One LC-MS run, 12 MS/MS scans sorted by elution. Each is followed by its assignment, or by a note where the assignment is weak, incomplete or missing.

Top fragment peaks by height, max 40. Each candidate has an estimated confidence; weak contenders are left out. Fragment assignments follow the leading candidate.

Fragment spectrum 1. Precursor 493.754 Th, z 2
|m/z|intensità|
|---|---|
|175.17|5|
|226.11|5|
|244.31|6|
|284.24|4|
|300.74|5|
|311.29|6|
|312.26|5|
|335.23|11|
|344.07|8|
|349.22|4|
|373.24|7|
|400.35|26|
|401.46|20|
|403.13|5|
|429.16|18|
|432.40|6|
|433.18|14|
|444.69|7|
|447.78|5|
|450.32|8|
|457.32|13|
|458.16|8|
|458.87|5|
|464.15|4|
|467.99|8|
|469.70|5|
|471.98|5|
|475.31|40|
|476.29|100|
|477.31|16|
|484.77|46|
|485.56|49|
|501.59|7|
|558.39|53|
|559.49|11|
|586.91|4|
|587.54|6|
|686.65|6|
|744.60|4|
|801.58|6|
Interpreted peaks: 175.17: y1 +R, 400.35: y3 +PQ, 501.59: y4 +T, 558.39: y5 +G, 686.65: y6 +K, 344.07: y6^2, 801.58: y7 +D, 429.16: b4, 587.54: b6 +GT, 284.24: b3-NH3, 484.77: precursor-H2O^2, 559.49: y5 iso1
Rank 1: ANDKGTPQR
Confidence: 0.99
Close rivals: none in contention
Observed mass: 985.493 Da; Residues whose order the peaks leave open: A1-N2, P7-Q8

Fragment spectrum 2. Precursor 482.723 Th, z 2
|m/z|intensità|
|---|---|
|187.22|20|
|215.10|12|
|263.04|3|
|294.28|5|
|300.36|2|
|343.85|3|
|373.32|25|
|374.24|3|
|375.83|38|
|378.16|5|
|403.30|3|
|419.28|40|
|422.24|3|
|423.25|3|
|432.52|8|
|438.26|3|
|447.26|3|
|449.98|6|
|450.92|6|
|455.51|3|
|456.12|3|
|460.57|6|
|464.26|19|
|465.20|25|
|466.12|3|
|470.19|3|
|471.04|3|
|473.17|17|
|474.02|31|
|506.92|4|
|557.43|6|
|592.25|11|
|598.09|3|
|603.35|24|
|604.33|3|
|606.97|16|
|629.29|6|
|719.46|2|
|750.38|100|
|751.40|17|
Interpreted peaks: 373.32: y3 +PTR, 603.35: y5 +DD, 750.38: y6 +M[Oxidation], 375.83: y6^2, 215.10: b2 +TL, 592.25: b5 +M[Oxidation]DD, 187.22: a2, 474.02: precursor-H2O^2, 374.24: y3 iso1, 604.33: y5 iso1, 751.40: y6 iso1
Rank 1: TLM[Oxidation]DDPTR
Confidence: 0.95
Close rivals: none in contention
From protein: Protocadherin Fat 4 (CGI_10011029, K1QB61); Residues: 2972-2979; Observed mass: 963.431 Da; Residues whose order the peaks leave open: T1-L2, P6-R8

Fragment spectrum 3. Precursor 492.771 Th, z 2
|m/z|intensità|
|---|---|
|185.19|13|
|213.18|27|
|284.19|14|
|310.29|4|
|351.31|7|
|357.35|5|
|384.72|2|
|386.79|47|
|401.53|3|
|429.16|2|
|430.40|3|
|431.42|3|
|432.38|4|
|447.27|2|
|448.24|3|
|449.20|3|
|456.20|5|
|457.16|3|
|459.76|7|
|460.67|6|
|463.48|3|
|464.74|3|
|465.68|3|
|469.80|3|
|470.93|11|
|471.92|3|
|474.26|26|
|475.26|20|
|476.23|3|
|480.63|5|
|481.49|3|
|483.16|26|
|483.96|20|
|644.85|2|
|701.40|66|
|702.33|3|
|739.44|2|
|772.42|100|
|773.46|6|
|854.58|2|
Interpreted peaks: 701.40: y7, 351.31: y7^2, 772.42: y8 +A, 386.79: y8^2, 213.18: b2 +LV, 284.19: b3 +A, 185.19: a2, 702.33: y7 iso1, 773.46: y8 iso1
Rank 1: LVAPAEEAGK
Confidence: 0.60
Close rivals: none in contention
Observed mass: 983.527 Da

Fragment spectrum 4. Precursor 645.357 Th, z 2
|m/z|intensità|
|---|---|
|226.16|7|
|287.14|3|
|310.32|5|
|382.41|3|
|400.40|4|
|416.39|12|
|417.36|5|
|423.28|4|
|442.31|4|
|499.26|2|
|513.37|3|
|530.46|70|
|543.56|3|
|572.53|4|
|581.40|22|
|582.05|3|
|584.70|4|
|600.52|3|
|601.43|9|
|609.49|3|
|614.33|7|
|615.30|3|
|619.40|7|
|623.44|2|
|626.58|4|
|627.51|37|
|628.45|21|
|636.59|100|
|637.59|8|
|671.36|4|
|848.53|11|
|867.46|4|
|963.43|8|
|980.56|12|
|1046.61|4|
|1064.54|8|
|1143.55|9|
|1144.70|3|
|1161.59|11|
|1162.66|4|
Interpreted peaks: 423.28: y3 +LYK, 619.40: y5 +PV, 848.53: y7 +TQ, 1064.54: y9 +TD, 1161.59: y10 +P, 581.40: y10^2, 226.16: b2 +KP, 442.31: b4 +TD, 671.36: b6 +TQ, 867.46: b8 +PV, 980.56: b9 +L, 1143.55: b10 +Y, 601.43: y5-H2O, 1046.61: y9-H2O, 636.59: precursor-H2O^2, 1162.66: y10 iso1
Rank 1: KPTDTQPVLYK
Confidence: 0.99
Close rivals: none in contention
From protein: SCO-spondin (A0A8W8MB95); Residues: 72-82; Observed mass: 1288.699 Da; Residues whose order the peaks leave open: T3-D4, T5-Q6, P7-V8

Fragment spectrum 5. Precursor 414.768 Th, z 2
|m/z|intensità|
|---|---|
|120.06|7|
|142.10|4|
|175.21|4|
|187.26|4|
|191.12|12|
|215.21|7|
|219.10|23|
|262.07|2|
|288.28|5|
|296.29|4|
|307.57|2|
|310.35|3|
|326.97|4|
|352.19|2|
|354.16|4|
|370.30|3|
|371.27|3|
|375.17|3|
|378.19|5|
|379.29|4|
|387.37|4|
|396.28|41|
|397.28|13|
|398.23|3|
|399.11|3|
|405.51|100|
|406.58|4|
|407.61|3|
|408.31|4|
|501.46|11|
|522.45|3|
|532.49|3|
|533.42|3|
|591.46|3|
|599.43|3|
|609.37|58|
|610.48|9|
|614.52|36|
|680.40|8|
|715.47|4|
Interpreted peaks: 175.21: y1 +R, 288.28: y2 +I, 387.37: y3 +V, 501.46: y4 +N, 614.52: y5 +I, 715.47: y6 +T, 215.21: b2 +LT, 370.30: y3-NH3, 310.35: b3-H2O, 187.26: a2, 405.51: precursor-H2O^2
Rank 1: LTINVIR
Confidence: 0.30
Close rivals: LTINVLR (0.30); ITINVIR (0.30)
Observed mass: 827.521 Da

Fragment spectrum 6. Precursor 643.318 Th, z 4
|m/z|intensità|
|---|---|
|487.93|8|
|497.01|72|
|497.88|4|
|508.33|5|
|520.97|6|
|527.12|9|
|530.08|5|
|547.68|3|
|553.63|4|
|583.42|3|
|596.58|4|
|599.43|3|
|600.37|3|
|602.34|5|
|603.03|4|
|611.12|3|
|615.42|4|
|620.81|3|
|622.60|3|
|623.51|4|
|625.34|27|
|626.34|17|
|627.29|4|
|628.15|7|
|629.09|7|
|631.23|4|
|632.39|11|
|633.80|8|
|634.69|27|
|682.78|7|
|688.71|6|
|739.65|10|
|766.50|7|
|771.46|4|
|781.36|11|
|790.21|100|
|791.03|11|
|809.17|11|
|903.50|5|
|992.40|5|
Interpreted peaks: 508.33: y4, 766.50: y6 +EE, 992.40: y8 +PE, 497.01: y8^2, 739.65: b13^2, 790.21: b14^2 +T, 527.12: b14^3, 781.36: b14-H2O^2 or b14-NH3^2
Rank 1: FGKEDTSQTKLELTPEEETM[Oxidation]IK
Confidence: 0.90
Close rivals: none in contention
Observed mass: 2569.243 Da; Residues whose order the peaks leave open: F1-L13, P15-E16, T19-K22

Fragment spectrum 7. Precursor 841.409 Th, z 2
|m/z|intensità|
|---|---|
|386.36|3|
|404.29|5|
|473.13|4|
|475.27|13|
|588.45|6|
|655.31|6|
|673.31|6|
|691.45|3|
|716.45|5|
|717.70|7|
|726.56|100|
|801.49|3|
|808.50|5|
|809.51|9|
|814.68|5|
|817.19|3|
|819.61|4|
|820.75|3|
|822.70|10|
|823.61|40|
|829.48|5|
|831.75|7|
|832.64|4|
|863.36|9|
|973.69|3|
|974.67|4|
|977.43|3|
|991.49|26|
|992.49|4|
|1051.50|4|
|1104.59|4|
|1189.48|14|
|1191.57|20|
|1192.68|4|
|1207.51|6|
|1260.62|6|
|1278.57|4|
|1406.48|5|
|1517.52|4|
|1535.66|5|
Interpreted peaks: 404.29: y3 +QEK, 475.27: y4 +A, 588.45: y5 +I, 716.45: y6 +Q, 863.36: y7 +M[Oxidation], 991.49: y8 +Q, 1104.59: y9 +I, 1191.57: y10 +S, 726.56: y12^2 +PY, 691.45: b6, 819.61: b7 +Q, 1207.51: b10 +M[Oxidation]QI, 1278.57: b11 +A, 1406.48: b12 +Q, 473.13: b4-H2O, 673.31: b6-H2O, 801.49: b7-H2O, 1189.48: b10-H2O, 1260.62: b11-H2O, 992.49: y8 iso1, 1192.68: y10 iso1
Rank 1: ETPYSIQM[Oxidation]QIAQEK
Confidence: 0.99
Close rivals: none in contention
Observed mass: 1680.803 Da; Residues whose order the peaks leave open: E1-T2, P3-Y4, E13-K14

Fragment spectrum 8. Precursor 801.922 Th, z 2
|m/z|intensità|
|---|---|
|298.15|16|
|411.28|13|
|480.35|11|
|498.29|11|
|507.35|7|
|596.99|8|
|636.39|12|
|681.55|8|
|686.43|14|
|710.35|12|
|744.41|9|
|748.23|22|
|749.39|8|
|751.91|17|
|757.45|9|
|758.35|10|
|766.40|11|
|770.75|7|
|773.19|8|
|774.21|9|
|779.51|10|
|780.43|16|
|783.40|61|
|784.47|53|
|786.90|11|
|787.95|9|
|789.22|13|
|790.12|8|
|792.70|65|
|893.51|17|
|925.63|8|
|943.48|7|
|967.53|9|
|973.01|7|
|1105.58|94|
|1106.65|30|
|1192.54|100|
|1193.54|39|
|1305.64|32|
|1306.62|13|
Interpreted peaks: 507.35: y4, 636.39: y5 +E, 893.51: y8 +GTV, 1105.58: y10 +PD, 1192.54: y11 +S, 596.99: y11^2, 1305.64: y12 +L, 298.15: b3 +TPV, 411.28: b4 +L, 498.29: b5 +S, 710.35: b7 +PD, 967.53: b10 +GTV, 480.35: b5-H2O, 792.70: precursor-H2O^2, 1106.65: y10 iso1, 1193.54: y11 iso1, 1306.62: y12 iso1
Rank 1: TPVLSPDGTVEVNFK
Confidence: 0.65
Close rivals: TPVISPDGTVEVNFK (0.25)
Observed mass: 1601.829 Da

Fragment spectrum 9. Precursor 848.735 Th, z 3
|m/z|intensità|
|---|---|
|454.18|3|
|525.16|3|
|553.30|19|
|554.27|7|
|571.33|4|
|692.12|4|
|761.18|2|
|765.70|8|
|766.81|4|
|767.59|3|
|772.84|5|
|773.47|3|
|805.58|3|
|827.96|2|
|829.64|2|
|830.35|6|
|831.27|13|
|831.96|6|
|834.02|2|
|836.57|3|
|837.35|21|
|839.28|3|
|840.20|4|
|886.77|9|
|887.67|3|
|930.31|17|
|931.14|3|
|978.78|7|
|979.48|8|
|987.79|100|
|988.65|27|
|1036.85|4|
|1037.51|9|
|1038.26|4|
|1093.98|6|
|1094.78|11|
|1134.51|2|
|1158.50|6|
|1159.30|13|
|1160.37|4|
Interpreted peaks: 765.70: y12^2, 829.64: y13^2 +Q, 886.77: y14^2 +N, 930.31: y15^2 +S, 987.79: y16^2 +D, 1093.98: y18^2 +NV, 1158.50: y19^2 +E, 571.33: b5, 773.47: b7 +DS, 831.96: b14^2, 454.18: b4-H2O, 553.30: b5-H2O or y13^3
Rank 1: EVENVDSNQFM[Oxidation]DTHIFVTQFK
Confidence: 0.90
Close rivals: none in contention
Observed mass: 2543.183 Da; Residues whose order the peaks leave open: E1-V2, N4-V5, F10-H14, I15-K21

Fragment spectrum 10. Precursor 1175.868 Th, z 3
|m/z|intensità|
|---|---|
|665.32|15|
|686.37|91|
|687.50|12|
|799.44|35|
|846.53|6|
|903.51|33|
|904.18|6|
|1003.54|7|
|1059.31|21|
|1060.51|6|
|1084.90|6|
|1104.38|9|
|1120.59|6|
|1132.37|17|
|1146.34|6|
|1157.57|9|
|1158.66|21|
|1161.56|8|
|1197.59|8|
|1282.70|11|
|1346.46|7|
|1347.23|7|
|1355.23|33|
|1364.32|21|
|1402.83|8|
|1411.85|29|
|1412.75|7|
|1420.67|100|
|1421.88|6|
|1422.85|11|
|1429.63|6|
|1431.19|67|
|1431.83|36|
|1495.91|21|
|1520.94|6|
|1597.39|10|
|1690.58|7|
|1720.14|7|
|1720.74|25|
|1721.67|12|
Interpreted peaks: 686.37: y6, 799.44: y7 +I, 1429.63: y13, 846.53: y15^2 +M[Oxidation]D, 903.51: y16^2 +N, 1003.54: y18^2 +TV, 1104.38: y20^2 +DS, 1282.70: y24^2, 1431.19: y27^2 +PAE, 1495.91: y28^2 +E, 665.32: b6, 1720.74: b17, 1364.32: b26^2, 1420.67: b27^2 +I, 1597.39: b31^2, 1690.58: b32^2 +W, 1355.23: b26-H2O^2, 1411.85: b27-H2O^2, 1161.56: a12, 1197.59: y22^2 or b23-H2O^2, 687.50: y6 iso1, 1721.67: b17 iso1
Rank 1: TSSFLEPAEGLGEDSTVNM[Oxidation]DNNSESVIPQGAWK
Confidence: 0.90
Close rivals: none in contention
From protein: NADH:ubiquinone reductase (H(+)-translocating) (ND5, C3S786); Residues: 489-521; Observed mass: 3524.582 Da; Residues whose order the peaks leave open: T1-L5, P7-E9, G10-E13, D14-S15, T16-V17, M19-D20, N21-V26, P28-A31

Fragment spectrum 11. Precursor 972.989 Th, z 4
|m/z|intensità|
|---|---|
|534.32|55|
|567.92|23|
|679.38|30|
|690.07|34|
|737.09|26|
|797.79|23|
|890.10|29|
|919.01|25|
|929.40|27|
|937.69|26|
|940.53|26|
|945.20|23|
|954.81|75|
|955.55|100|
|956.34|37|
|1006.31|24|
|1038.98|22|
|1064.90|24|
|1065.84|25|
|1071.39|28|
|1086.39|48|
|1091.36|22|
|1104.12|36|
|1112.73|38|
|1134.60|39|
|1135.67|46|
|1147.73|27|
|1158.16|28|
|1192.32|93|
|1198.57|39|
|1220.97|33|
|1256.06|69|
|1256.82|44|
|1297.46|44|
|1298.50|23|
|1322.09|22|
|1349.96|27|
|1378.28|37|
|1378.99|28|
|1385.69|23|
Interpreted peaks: 679.38: y5, 1134.60: y10, 567.92: y10^2, 690.07: y12^2 +PM[Oxidation], 797.79: y14^2 +TD, 890.10: y16^2 +LA, 1006.31: b17^2, 1112.73: b19^2 +VL, 1198.57: b21^2 +AT, 1256.06: b22^2 +D, 1378.28: b24^2 +PM[Oxidation]
Rank 1: YDITEFENAPVDKFLTQVLATDPM[Oxidation]PGSTLVYEIR
Confidence: 0.60
Close rivals: none in contention
Observed mass: 3887.927 Da

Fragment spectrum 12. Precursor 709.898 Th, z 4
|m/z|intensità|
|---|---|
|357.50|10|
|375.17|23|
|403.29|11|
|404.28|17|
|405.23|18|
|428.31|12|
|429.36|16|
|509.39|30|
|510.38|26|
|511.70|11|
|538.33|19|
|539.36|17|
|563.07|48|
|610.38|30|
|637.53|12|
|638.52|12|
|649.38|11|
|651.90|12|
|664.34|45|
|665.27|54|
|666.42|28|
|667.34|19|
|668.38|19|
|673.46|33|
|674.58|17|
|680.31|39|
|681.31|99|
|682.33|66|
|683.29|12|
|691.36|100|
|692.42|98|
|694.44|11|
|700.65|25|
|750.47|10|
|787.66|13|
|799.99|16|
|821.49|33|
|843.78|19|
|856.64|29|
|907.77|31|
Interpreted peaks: 375.17: y3 +EVK, 673.46: y6 +NAL, 563.07: y10^2, 843.78: y15^2, 907.77: y16^2 +Q, 610.38: b7, 649.38: b13^2, 799.99: b16^2 +DDA, 856.64: b17^2 +L, 691.36: b8-H2O, 674.58: y6 iso1
Rank 1: VVAVIGAVVDVQFDDALPQILNALEVK isolated at M+1
Confidence: 0.90
Close rivals: none in contention
Observed mass: 2835.563 Da (M+1 peak); Residues whose order the peaks leave open: V1-A7, V8-V11, D14-A16, P18-L21, N22-L24, E25-K27

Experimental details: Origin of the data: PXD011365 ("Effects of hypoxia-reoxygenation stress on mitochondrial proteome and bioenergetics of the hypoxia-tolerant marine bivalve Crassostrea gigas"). The biological material was derived from Magallana gigas. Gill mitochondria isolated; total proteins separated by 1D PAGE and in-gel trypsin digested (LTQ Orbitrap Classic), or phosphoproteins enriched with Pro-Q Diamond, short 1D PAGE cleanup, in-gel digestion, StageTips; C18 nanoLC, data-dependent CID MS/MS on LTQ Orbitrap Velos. Sample conditions: material: gill mitochondria. Proteolysis: trypsin. Which fragmentation method? CID. Fragment tolerance: 0.5 m/z.